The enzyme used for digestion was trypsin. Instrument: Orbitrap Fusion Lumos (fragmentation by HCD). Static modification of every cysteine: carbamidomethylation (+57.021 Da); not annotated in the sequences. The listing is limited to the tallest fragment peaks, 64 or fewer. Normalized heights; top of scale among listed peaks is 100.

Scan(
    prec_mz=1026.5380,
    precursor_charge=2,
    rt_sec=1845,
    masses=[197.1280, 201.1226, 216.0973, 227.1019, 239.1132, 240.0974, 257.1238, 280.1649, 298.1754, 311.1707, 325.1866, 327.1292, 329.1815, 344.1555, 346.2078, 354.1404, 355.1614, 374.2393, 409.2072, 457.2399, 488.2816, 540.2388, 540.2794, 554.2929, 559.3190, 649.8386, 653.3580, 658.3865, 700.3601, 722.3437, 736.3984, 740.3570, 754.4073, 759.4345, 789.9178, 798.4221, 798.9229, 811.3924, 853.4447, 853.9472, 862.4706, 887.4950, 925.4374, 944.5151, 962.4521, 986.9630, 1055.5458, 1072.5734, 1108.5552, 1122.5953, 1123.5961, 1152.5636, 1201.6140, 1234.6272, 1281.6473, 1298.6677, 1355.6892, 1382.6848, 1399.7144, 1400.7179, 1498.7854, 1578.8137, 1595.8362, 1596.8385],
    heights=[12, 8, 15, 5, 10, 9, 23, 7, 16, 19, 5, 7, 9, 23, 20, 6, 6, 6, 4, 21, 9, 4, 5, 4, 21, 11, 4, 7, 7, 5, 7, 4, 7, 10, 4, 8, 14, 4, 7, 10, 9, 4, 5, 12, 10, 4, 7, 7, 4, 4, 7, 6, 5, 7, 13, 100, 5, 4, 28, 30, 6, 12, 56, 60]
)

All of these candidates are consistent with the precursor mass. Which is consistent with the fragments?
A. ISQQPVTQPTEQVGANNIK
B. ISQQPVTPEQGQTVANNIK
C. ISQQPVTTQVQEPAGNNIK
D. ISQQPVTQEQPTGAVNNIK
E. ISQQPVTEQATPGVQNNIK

Chosen: B (ISQQPVTPEQGQTVANNIK).

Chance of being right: 99%
Peak identities: 197.1280 [internal PV] | 201.1226 [b2] | 216.0973 [internal SQ] | 227.1019 [internal PE] | 257.1238 [internal QQ] | 280.1649 [internal PVT-H2O] | 298.1754 [internal PVT] | 311.1707 [b3-H2O] | 325.1866 [internal QPV] | 329.1815 [b3] | 344.1555 [internal SQQ] | 355.1614 [internal PEQ] | 374.2393 [y3] | 457.2399 [b4] | 488.2816 [y4] | 540.2388 [internal PEQGQ] | 554.2929 [b5] | 559.3190 [y5] | 649.8386 [y12++] | 653.3580 [b6] | 658.3865 [y6] | 700.3601 [y13++] | 736.3984 [b7-H2O] | 754.4073 [b7] | 759.4345 [y7] | 798.4221 [y15++] | 798.9229 [y15++ isotope] | 853.4447 [y16-H2O++] | 853.9472 [y16-H2O++ isotope] | 887.4950 [y8] | 944.5151 [y9] | 1055.5458 [y10-NH3] | 1072.5734 [y10] | 1108.5552 [b10] | 1201.6140 [y11] | 1281.6473 [y12-NH3] | 1298.6677 [y12] | 1382.6848 [y13-NH3] | 1399.7144 [y13] | 1400.7179 [y13 isotope] | 1498.7854 [y14] | 1578.8137 [y15-NH3] | 1595.8362 [y15] | 1596.8385 [y15 isotope]